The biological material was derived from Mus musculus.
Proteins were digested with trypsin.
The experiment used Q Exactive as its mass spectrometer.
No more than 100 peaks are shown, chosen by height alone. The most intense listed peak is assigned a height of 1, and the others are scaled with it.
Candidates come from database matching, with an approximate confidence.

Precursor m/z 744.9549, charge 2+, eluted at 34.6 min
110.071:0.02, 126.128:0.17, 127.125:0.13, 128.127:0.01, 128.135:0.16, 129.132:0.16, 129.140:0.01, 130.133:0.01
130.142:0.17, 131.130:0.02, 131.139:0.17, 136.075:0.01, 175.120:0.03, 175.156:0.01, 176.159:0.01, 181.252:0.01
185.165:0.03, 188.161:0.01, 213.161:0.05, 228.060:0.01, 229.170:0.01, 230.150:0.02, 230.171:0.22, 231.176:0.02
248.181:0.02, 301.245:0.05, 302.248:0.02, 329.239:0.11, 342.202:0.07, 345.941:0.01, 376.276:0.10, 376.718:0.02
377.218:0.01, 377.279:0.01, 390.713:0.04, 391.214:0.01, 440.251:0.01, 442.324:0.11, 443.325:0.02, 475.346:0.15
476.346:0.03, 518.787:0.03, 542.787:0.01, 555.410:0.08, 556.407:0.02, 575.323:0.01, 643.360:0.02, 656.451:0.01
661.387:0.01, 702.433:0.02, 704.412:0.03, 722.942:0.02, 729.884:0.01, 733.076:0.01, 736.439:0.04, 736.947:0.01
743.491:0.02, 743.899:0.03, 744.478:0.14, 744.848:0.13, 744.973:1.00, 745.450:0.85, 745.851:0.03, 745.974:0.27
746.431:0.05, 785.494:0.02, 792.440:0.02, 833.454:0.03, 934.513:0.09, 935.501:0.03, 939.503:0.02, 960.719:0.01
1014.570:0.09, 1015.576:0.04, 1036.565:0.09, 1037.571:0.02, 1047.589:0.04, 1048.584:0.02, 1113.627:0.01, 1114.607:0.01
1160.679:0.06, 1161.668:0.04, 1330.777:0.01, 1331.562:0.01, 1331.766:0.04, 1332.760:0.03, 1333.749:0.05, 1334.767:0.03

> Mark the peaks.
376.276 [y(1) +K[TMT6plex]] | 475.346 [y(2) +V] | 704.412 [y(4) +ND] | 833.454 [y(5) +E] | 934.513 [y(6) +T] | 1047.589 [y(7) +I] | 1160.679 [y(8) +L] | 329.239 [b(1) +[TMT6plex]-V] | 442.324 [b(2) +L] | 555.410 [b(3) +I] | 656.451 [b(4) +T] | 785.494 [b(5) +E] | 1014.570 [b(7) +ND] | 1113.627 [b(8) +V] | 301.245 [a(1)] | 736.439 [precursor-NH3²⁺] | 230.171 [tag ion] | 126.128 [tag reporter] | 127.125 [tag reporter] | 128.127 [tag reporter] | 128.135 [tag reporter] | 129.132 [tag reporter] | 129.140 [tag reporter] | 130.133 [tag reporter] | 130.142 [tag reporter] | 131.130 [tag reporter] | 131.139 [tag reporter] | 231.176 [tag ion M+1] | 302.248 [a(1) M+1] | 377.279 [y(1) M+1] | 443.325 [b(2) M+1] | 476.346 [y(2) M+1] | 736.947 [precursor-NH3²⁺ M+1] | 1015.576 [b(7) M+1] | 1048.584 [y(7) M+1]

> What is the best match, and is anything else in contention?
[TMT6plex]-VLITENDVK[TMT6plex]
Confidence: very strong, 99%

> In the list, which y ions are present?
y1, y2, y4, y5, y6, y7 and y8.